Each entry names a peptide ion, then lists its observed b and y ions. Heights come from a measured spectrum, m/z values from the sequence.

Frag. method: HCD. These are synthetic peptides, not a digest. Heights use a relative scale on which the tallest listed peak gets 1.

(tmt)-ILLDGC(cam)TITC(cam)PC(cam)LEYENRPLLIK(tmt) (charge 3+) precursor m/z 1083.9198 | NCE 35
343.254 <1.000> [b1+]
376.276 <0.729> [y1+]
456.338 <0.678> [b2+]
484.845 <0.051> [y6++]
489.360 <0.186> [y2+]
541.866 <0.153> [y7++]
569.422 <0.322> [b3+]
602.444 <0.102> [y3+]
684.449 <0.898> [b4+]
687.919 <0.136> [y9++]
741.471 <0.102> [b5+]
808.982 <0.034> [y11++]
812.581 <0.390> [y5+]
901.501 <0.186> [b6+]
937.524 <0.153> [y13++]
1002.549 <0.271> [b7+]
1017.539 <0.102> [y14++]
1068.063 <0.085> [y15++]
1082.725 <0.085> [y7+]
1115.633 <0.153> [b8+]
1175.129 <0.051> [y17++]
1216.681 <0.153> [b9+]
1283.655 <0.068> [y19++]
1374.831 <0.119> [y9+]
1503.873 <0.085> [y10+]
1874.041 <0.153> [y13+]

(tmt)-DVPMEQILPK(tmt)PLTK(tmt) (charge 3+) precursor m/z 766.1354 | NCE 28
444.266 <0.250> [b2+]
571.389 <1.000> [y6++]
627.931 <0.250> [y7++]
687.460 <0.250> [y4+]
805.473 <0.500> [b10++]
927.070 <0.250> [y12++]

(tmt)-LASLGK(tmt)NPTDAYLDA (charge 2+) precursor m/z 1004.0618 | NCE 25
343.254 <0.070> [b1+]
414.291 <0.050> [b2+]
501.323 <0.040> [b3+]
571.869 <0.080> [b7++]
614.407 <0.060> [b4+]
620.395 <0.020> [b8++]
670.919 <0.060> [b9++]
671.429 <0.040> [b5+]
728.432 <0.910> [b10++]
763.951 <0.240> [b11++]
845.482 <0.490> [b12++]
865.394 <0.060> [y8+]
902.024 <0.560> [b13++]
959.538 <1.000> [b14++]
979.437 <0.020> [y9+]
1028.687 <0.050> [b6+]
1142.730 <0.070> [b7+]
1393.716 <0.040> [y11+]
1526.894 <0.010> [b11+]
1593.832 <0.010> [y13+]
1664.869 <0.020> [y14+]

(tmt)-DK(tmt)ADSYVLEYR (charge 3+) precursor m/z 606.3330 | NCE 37
175.119 <0.510> [y1+]
338.182 <1.000> [y2+]
345.197 <0.160> [b1+]
351.731 <0.090> [b2++]
387.250 <0.060> [b3++]
444.763 <0.930> [b4++]
467.225 <0.050> [y3+]
488.279 <0.290> [b5++]
569.811 <0.640> [b6++]
580.309 <0.100> [y4+]
619.345 <0.800> [b7++]
675.887 <0.300> [b8++]
679.377 <0.070> [y5+]
736.901 <0.150> [y10++]
740.408 <0.290> [b9++]
821.940 <0.080> [b10++]
929.473 <0.420> [y7+]
975.551 <0.040> [b5+]
1044.500 <0.050> [y8+]
1115.537 <0.080> [y9+]
1138.615 <0.100> [b6+]

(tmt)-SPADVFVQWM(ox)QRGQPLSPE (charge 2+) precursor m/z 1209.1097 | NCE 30
245.113 <0.273> [y2+]
317.202 <0.682> [b1+]
332.145 <0.159> [y3+]
485.292 <0.091> [b3+]
542.282 <0.250> [y5+]
600.319 <1.000> [b4+]
699.387 <0.295> [b5+]
845.932 <0.045> [b12++]
846.456 <0.250> [b6+]
883.463 <0.023> [y8+]
938.472 <0.182> [b14++]
945.524 <0.227> [b7+]
986.999 <0.023> [b15++]
1011.522 <0.227> [y9+]
1043.541 <0.205> [b16++]
1073.583 <0.205> [b8+]
1087.057 <0.273> [b17++]
1135.583 <0.023> [b18++]
1158.557 <0.045> [y10+]
1259.662 <0.045> [b9+]
1344.636 <0.045> [y11+]
1472.695 <0.023> [y12+]

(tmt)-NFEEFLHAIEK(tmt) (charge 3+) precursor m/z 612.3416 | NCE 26
376.276 <0.140> [y1+]
413.753 <0.560> [y5++]
470.295 <0.070> [y6++]
505.318 <0.460> [y2+]
543.829 <0.090> [y7++]
573.793 <1.000> [b7++]
608.350 <0.050> [y8++]
609.311 <1.000> [b8++]
618.402 <0.710> [y3+]
620.324 <0.040> [b3+]
665.853 <0.370> [b9++]
689.440 <0.750> [y4+]
730.375 <0.170> [b10++]
746.406 <0.020> [y10++]
749.367 <0.170> [b4+]
826.498 <0.150> [y5+]
896.435 <0.260> [b5+]
939.582 <0.010> [y6+]
1009.519 <0.570> [b6+]

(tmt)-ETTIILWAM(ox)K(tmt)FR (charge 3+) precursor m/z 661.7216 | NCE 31
175.119 <0.515> [y1+]
322.187 <0.132> [y2+]
340.226 <0.147> [y3++]
359.213 <0.412> [b1+]
413.744 <0.044> [y4++]
449.263 <0.074> [y5++]
460.260 <0.103> [b2+]
542.302 <0.147> [y6++]
561.308 <0.323> [b3+]
598.844 <0.088> [y7++]
655.386 <0.132> [y8++]
674.392 <0.897> [b4+]
679.445 <0.088> [y3+]
711.928 <0.059> [y9++]
787.476 <1.000> [b5+]
812.976 <0.294> [y11++]
826.481 <0.088> [y4+]
831.489 <0.132> [b10++]
897.518 <0.221> [y5+]
900.560 <0.912> [b6+]
905.023 <0.265> [b11++]
1083.597 <0.147> [y6+]
1086.640 <0.103> [b7+]
1157.677 <0.059> [b8+]
1196.681 <0.103> [y7+]

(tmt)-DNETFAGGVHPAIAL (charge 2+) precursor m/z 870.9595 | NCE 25
316.223 <0.020> [y3+]
345.197 <0.040> [b1+]
459.240 <0.010> [b2+]
484.313 <0.440> [y5+]
588.283 <0.040> [b3+]
621.372 <0.080> [y6+]
629.307 <0.550> [b10++]
677.833 <0.110> [b11++]
689.330 <0.030> [b4+]
713.352 <0.710> [b12++]
769.894 <1.000> [b13++]
805.412 <0.710> [b14++]
834.483 <0.030> [y9+]
836.399 <0.030> [b5+]
905.520 <0.010> [y10+]
907.436 <0.050> [b6+]
964.457 <0.020> [b7+]
1021.479 <0.080> [b8+]
1120.547 <0.270> [b9+]
1257.606 <0.360> [b10+]
1396.722 <0.010> [y14+]

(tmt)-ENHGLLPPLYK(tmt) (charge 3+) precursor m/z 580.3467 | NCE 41
305.661 <0.610> [b3++]
334.172 <1.000> [b4++]
359.213 <0.070> [b1+]
375.242 <0.120> [y4++]
376.276 <0.240> [y1+]
390.714 <0.130> [b5++]
423.768 <0.170> [y5++]
447.256 <0.020> [b6++]
473.256 <0.270> [b2+]
539.339 <0.520> [y2+]
610.315 <0.100> [b3+]
652.423 <0.250> [y3+]
667.336 <0.370> [b4+]
749.476 <0.430> [y4+]
780.420 <0.210> [b5+]
846.529 <0.200> [y5+]
893.504 <0.050> [b6+]

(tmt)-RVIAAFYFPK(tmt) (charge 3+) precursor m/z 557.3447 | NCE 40
193.639 <0.030> [b1++]
237.168 <0.190> [y2++]
243.174 <0.020> [b2++]
299.716 <0.020> [b3++]
335.234 <0.080> [b4++]
370.753 <0.220> [b5++]
376.276 <0.420> [y1+]
386.271 <0.050> [b1+]
444.287 <0.220> [b6++]
473.328 <1.000> [y2+]
485.340 <0.010> [b2+]
525.819 <0.090> [b7++]
598.424 <0.020> [b3+]
620.397 <0.110> [y3+]
669.461 <0.080> [b4+]
740.498 <0.220> [b5+]
783.460 <0.030> [y4+]
887.566 <0.260> [b6+]
1050.630 <0.080> [b7+]

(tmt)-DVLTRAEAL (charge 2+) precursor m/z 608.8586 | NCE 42
132.102 <0.310> [y1+]
203.139 <0.240> [y2+]
345.197 <0.820> [b1+]
407.753 <0.300> [b5++]
443.271 <0.080> [b6++]
444.266 <0.750> [b2+]
507.793 <0.300> [b7++]
543.311 <0.090> [b8++]
557.350 <1.000> [b3+]
559.320 <0.080> [y5+]
658.397 <0.380> [b4+]
660.367 <0.210> [y6+]
773.452 <0.190> [y7+]
872.520 <0.710> [y8+]

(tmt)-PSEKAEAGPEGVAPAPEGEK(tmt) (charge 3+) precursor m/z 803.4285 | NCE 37
336.200 <0.030> [b4++]
371.718 <0.020> [b5++]
376.276 <0.250> [y1+]
394.721 <0.750> [y5++]
430.240 <0.050> [y6++]
436.240 <0.040> [b6++]
471.758 <0.040> [b7++]
478.766 <0.090> [y7++]
500.269 <0.060> [b8++]
505.318 <0.070> [y2+]
514.285 <0.040> [y8++]
562.340 <0.520> [y3+]
613.317 <0.110> [b10++]
641.827 <0.370> [b11++]
671.393 <0.120> [b4+]
691.382 <0.270> [y4+]
726.880 <0.060> [b13++]
742.430 <0.130> [b5+]
788.435 <1.000> [y5+]
859.472 <0.200> [y6+]
871.472 <0.290> [b6+]
942.509 <0.230> [b7+]
956.525 <0.790> [y7+]
999.531 <0.210> [b8+]
1027.562 <0.200> [y8+]
1282.648 <0.070> [b11+]
1381.716 <0.050> [b12+]
1452.753 <0.040> [b13+]